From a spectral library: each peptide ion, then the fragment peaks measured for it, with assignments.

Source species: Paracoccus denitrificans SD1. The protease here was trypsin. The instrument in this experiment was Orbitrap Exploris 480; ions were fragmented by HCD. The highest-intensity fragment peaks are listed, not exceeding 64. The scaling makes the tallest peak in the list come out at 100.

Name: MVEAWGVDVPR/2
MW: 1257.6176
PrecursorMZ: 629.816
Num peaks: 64
97.366 8
101.071 12
102.056 9 immonium E
104.053 23 immonium M
110.072 13
115.087 6
120.081 14
129.103 14
130.065 6
130.086 6
136.076 26
147.113 9
158.100 19
159.092 33 immonium W
170.060 9
173.092 6 int EA-CO
175.119 19 y1
185.165 5
187.086 5
187.108 3
187.144 51
197.128 3 int VP
200.143 8
201.087 8 int EA
203.121 100 a2
215.139 22
217.081 3
229.118 11 int VE
231.116 46 b2
243.133 6
255.148 18 y2-NH3
272.174 42 y2
280.130 3
283.142 3
287.137 7
300.156 8 int VEA
305.150 5
315.132 8
332.126 3
338.182 6
360.159 26 b3
371.241 28 y3
431.195 12 b4
486.268 17 y4
489.277 6
566.290 7
585.341 11 y5
617.333 7
642.356 65 y6
679.378 3
688.377 13
766.411 14
787.438 9
805.420 3
828.436 60 y7
881.435 15
894.456 11
899.473 36 y8
958.455 10
1010.503 6 y9-H2O
1016.513 6
1028.515 51 y9
1044.496 24
1127.573 8
Match confidence: 99%

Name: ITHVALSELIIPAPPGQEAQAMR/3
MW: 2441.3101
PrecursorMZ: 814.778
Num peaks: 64
169.097 5 int PA
171.113 3 int VA
175.119 4 y1
186.087 5
243.109 18
285.156 3
300.155 5
310.187 5
311.170 8
328.198 7
338.181 3 int THV
339.165 4
346.183 4
352.197 3 b3
356.192 5
397.169 3
414.197 4
426.236 3 b8(2+)
440.213 4
450.195 3
451.266 5 b4
457.241 3
467.220 4
468.207 7
482.775 8 b9(2+)
485.235 7 y9-H2O(2+)
494.238 8 y9(2+)
522.308 6 b5
534.245 11 y10-NH3(2+)
542.764 100 y10(2+)
556.312 3
567.276 5
578.288 3 y11(2+)
584.299 3
626.808 7 y12(2+)
635.387 8 b6
641.327 2
665.286 10
683.348 4 y13(2+)
707.875 2
722.421 4 b7
778.369 10
806.399 2
833.453 11 b8-H2O
851.461 21 b8
887.461 8
890.416 3 y8
891.436 2
936.550 2 a9
946.536 2 b9-H2O
964.545 46 b9
987.468 13 y9
988.502 41
1045.527 84
1061.545 3
1077.630 28 b10
1084.520 25 y10
1144.596 34
1155.556 4 y11
1190.711 10 b11
1201.595 3
1252.610 61 y12
1273.640 24
1413.760 3
Match confidence: 99%

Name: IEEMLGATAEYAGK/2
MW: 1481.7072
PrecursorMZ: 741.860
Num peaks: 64
102.055 4 immonium E
104.054 4 immonium M
110.072 4
129.102 5 y1-H2O
136.076 3 immonium Y
147.113 4 y1
175.119 3
185.093 3
186.124 4 y2-H2O
201.088 3 int AE
204.134 12 y2
215.139 44 a2
216.098 4
217.137 5 int ML-CO
233.095 7 int EM-CO
241.082 3 int EE-H2O
243.134 69 b2
245.131 4 int ML
259.092 15 int EE
261.090 9 int EM
275.171 15 y3
302.134 3 int TAE
356.163 4 int EML-H2O
372.125 8 int EEM-H2O
372.176 61 b3
374.173 5 int EML
390.132 16 int EEM
413.188 4
427.218 6
430.192 5
438.235 21 y4
440.241 5
440.298 3
448.240 3
448.573 2
457.212 2
475.222 7 a4
484.223 2
485.209 3 b4-H2O
485.265 3
503.216 18 b4
522.272 3
549.268 2 y5-H2O
567.275 10 y5
571.287 4
575.253 2
585.273 2
588.307 4
593.258 4
638.313 14 y6
646.289 4
664.293 5
739.361 25 y7
810.398 17 y8
815.964 3
849.415 3 y9-H2O
867.420 100 y9
941.409 5
980.504 43 y10
1040.493 2
1111.546 22 y11
1222.585 4 y12-H2O
1240.587 24 y12
1369.633 6 y13
Match confidence: 99%

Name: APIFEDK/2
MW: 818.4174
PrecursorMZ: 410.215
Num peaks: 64
70.066 100 immonium P
72.082 40
74.061 9
84.045 8 immonium E-H2O
84.081 19 immonium K-NH3
86.097 88 immonium L/I
100.076 4
101.072 11
102.056 4 immonium E
104.053 9
110.072 10
120.081 30 immonium F
129.102 16 y1-H2O
130.086 12 y1-NH3
136.076 5
141.102 52 a2
143.118 4
147.113 24 y1
157.097 23
157.133 17
166.086 10
169.097 34 b2
173.129 4
175.119 13
183.149 50 int PI-CO
185.128 5
201.124 4
205.101 24
211.144 19 int PI
219.149 18
226.119 3
233.096 4
233.165 5 int IF-CO
244.130 4 y2-H2O
246.157 4
249.098 3
254.150 4
261.159 5 int IF
262.139 34 y2
272.172 6
277.118 4 int FE
282.145 16
284.681 3
311.172 5
339.166 11
345.224 6
358.211 5 int PIF
373.172 8 y3-H2O
374.697 91 y6(2+)
391.181 8 y3
392.144 5 int FED
458.308 11
459.262 7
487.255 6 int PIFE
519.256 5
538.251 55 y4
569.344 4
573.356 4
574.293 22
586.367 20
602.282 5 int PIFED
635.263 9
651.334 39 y5
748.385 12 y6
Match confidence: 99%